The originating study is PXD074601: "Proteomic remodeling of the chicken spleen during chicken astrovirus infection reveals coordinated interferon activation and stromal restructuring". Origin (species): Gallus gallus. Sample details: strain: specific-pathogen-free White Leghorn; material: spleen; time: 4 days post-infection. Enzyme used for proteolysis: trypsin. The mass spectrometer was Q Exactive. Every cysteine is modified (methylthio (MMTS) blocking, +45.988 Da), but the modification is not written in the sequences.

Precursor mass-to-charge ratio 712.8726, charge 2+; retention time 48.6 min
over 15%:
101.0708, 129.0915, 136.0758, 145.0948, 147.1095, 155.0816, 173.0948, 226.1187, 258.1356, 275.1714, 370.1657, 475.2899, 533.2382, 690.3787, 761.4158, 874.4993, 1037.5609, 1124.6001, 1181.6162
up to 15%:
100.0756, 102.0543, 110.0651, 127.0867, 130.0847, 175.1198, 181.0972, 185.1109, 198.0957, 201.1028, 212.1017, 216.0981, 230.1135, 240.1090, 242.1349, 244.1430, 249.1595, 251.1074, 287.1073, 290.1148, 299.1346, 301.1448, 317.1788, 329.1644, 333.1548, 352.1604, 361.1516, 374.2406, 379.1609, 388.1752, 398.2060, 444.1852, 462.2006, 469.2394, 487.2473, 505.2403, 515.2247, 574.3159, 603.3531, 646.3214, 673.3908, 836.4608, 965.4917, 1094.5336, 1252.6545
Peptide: ATAGSYIASQTVQK
Confidence in the match: 99%
Modified residues: none
Chemical formula: C61H101N17O22
Error: -0.0 ppm
Matched intensity: 61%
Bond coverage: 11 of 13
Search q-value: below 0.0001
Source protein: Proteasome subunit beta type-5 (PSMB5, P34065)
Organism: Gallus gallus
Measured neutral mass: 1423.731 Da
Residues the ladder does not order: A1-T2, Q13-K14
Interpreted peaks: 275.1714 [y2 +QK] | 374.2406 [y3 +V] | 475.2899 [y4 +T] | 603.3531 [y5 +Q] | 690.3787 [y6 +S] | 761.4158 [y7 +A] | 874.4993 [y8 +I] | 1037.5609 [y9 +Y] | 1124.6001 [y10 +S] | 1181.6162 [y11 +G] | 1252.6545 [y12 +A] | 173.0948 [b2 +AT] | 130.0847 [y1-NH3] | 155.0816 [b2-H2O] | 226.1187 [b3-H2O] | 533.2382 [b6-H2O] | 646.3214 [b7-H2O] | 145.0948 [a2] | 212.1017 [int(QT-H2O)] | 216.0981 [int(SQ)] | 230.1135 [int(QT)] | 379.1609 [int(AGSY)] | 101.0708 [imm Q] | 136.0758 [imm Y]